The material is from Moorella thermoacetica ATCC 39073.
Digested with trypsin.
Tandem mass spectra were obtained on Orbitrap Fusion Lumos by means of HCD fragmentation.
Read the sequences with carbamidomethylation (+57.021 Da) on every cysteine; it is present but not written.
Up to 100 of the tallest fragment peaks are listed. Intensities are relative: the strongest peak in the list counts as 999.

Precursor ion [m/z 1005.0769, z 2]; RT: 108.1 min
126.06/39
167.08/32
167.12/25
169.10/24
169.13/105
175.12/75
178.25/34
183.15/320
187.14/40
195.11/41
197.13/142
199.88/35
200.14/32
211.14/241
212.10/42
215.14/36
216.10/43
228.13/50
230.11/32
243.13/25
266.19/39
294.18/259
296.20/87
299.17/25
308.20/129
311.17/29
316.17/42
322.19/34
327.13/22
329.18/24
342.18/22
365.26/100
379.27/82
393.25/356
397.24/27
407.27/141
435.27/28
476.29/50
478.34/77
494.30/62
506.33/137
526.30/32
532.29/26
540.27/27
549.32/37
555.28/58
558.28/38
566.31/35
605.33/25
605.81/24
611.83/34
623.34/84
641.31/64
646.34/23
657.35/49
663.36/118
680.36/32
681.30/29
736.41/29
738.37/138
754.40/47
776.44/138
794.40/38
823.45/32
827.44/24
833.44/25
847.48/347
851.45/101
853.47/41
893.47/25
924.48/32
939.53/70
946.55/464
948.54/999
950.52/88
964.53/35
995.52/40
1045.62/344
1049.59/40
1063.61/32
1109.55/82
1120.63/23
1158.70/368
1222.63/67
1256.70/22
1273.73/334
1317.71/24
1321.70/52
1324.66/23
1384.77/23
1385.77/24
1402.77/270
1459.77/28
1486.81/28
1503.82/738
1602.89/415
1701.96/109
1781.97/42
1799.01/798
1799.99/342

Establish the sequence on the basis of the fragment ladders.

Given a precursor m/z of 1005.0769 and a charge of 2+, the neutral mass equals 2008.139 Da.

y series (read from the C-terminus; start 19.018, water plus a proton):
y1 175.12: +156.10 = R
y2 322.19: +147.07 = F
y3 435.27: +113.08 = L/I
y4 549.32: +114.05 = N
y5 663.36: +114.04 = N
y6 776.44: +113.08 = L/I
y7 847.48: +71.04 = A
y8 946.55: +99.07 = V
y9 1045.62: +99.07 = V
y10 1158.70: +113.08 = L/I
y11 1273.73: +115.03 = D
y12 1402.77: +129.04 = E
y13 1503.82: +101.05 = T
y14 1602.89: +99.07 = V
y15 1701.96: +99.07 = V
y16 1799.01: +97.05 = P
How far from the last y ion to MH+? 210.14 = possibly L/I + P (order not shown)

The b series goes from the N-terminus, and its starting value is a proton (1.007):
b2 211.14: +210.13 = possibly L/I + P (order not shown)
b3 308.20: +97.06 = P
b4 407.27: +99.07 = V
b5 506.33: +99.06 = V
b 851.45: +345.12 = a stretch of undetermined residues
b 964.53: +113.08 = L/I
b 1063.61: +99.08 = V

That gives (210.13 Da)PVVTEDLVVALNNLFR; these steps do not settle the rest. L stands for leucine or isoleucine, which have the same mass.

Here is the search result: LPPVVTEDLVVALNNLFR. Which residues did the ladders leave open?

210.13: LP, 210.137 by calculation
Its calculated mass is 2008.136 Da, and the precursor gives 2008.139.

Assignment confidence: 0.99
Annotation: 175.12 is y1 | 322.19 is y2 | 435.27 is y3 | 549.32 is y4 | 663.36 is y5 | 776.44 is y6 | 847.48 is y7 | 946.55 is y8 | 1045.62 is y9 | 1158.70 is y10 | 1273.73 is y11 | 1402.77 is y12 | 1503.82 is y13 | 1602.89 is y14 | 1701.96 is y15 | 1799.01 is y16 | 948.54 is y17++ | 211.14 is b2 | 308.20 is b3 | 407.27 is b4 | 506.33 is b5 | 851.45 is b8 | 964.53 is b9 | 1063.61 is b10 | 532.29 is y4-NH3 | 646.34 is y5-NH3 | 1256.70 is y11-NH3 | 1384.77 is y12-H2O | 1781.97 is y16-NH3 | 939.53 is y17-H2O++ | 833.44 is b8-H2O | 183.15 is a2 | 478.34 is a5 | 823.45 is a8 | 167.12 is internal PP-CO | 169.13 is internal PV-CO | 195.11 is internal PP | 197.13 is internal PV | 200.14 is internal LN-CO | 228.13 is internal LN | 294.18 is internal PPV | 296.20 is internal PVV | 299.17 is internal ALN | 342.18 is internal LNN | 393.25 is internal PPVV | 397.24 is internal PVVT | 494.30 is internal PPVVT | 623.34 is internal PPVVTE | 641.31 is internal PVVTED | 1385.77 is y12-H2O iso1